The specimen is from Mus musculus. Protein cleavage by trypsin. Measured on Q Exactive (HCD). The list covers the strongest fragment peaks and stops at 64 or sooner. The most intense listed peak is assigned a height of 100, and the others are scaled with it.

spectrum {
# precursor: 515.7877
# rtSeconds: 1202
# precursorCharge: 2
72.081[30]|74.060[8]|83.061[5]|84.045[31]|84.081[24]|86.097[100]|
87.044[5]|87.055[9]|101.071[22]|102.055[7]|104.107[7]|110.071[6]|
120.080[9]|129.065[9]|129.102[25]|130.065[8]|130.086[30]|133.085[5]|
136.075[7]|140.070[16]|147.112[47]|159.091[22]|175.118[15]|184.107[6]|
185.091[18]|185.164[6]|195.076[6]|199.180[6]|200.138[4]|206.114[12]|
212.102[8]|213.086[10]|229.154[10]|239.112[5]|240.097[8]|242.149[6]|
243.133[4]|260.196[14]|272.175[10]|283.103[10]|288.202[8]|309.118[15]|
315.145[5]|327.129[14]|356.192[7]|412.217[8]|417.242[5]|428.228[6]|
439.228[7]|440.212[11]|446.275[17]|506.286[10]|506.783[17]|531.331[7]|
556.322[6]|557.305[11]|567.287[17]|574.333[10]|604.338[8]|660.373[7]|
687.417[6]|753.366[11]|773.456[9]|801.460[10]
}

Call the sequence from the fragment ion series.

The neutral mass is 1029.561 Da for the 2+ precursor at m/z 515.7877.

y ions, from the C-terminus, starting at water plus a proton (19.018):
y1 147.112: +128.094 = K
y2 260.196: +113.084 = L/I
y3 446.275: +186.079 = W
y4 574.333: +128.058 = Q
y5 687.417: +113.084 = L/I
y6 801.460: +114.043 = N
Last y ion to whole peptide (MH+): 229.11 = maybe Q + T; order not shown

Together the steps give {229.11}NLQWLK, with each open stretch written as its mass. Read L as L or I.

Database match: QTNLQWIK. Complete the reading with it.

229.11 Da is QT, whose residues add up to 229.106.
Calculated mass 1029.561 Da; observed 1029.561 Da.

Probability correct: 99%
What each peak is:
147.11  y1
260.20  y2
446.28  y3
574.33  y4
687.42  y5
801.46  y6
129.10  y1-H2O
130.09  y1-NH3
556.32  y4-H2O
557.31  y4-NH3
212.10  b2-H2O
213.09  b2-NH3
327.13  b3-NH3
439.23  b4-H2O
440.21  b4-NH3
567.29  b5-H2O
753.37  b6-H2O
101.07  a1
506.78  prec-H2O 2+
242.15  LQ internal
315.15  QW internal
356.19  NLQ internal
428.23  LQW internal
74.06  Imm-T
84.05  Imm-Q-NH3
84.08  Imm-K-NH3
86.10  Imm-L/I
87.06  Imm-N
159.09  Imm-W